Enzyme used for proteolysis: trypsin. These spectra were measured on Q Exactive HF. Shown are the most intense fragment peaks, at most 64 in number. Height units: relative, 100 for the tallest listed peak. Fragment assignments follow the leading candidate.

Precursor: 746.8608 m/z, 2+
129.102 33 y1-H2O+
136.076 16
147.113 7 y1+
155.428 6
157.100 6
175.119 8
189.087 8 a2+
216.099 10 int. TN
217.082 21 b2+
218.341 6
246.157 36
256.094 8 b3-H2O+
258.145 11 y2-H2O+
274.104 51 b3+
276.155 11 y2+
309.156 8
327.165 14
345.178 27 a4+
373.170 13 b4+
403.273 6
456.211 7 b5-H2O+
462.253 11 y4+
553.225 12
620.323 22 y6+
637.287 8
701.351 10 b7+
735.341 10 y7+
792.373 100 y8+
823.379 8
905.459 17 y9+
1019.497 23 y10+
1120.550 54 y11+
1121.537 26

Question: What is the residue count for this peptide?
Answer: 15 residues long.

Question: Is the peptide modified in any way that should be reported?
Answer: No, there is none to report.

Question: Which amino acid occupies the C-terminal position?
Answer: Lysine, K.

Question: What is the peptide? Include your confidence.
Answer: TDGVTNIGDGTSVEK (confidence 0.99)

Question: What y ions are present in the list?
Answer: y1, y2, y4, y6, y7, y8, y9, y10 and y11.

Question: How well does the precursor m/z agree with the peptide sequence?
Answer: Taking 746.8599 as the calculated m/z, the error equals +1.2 ppm.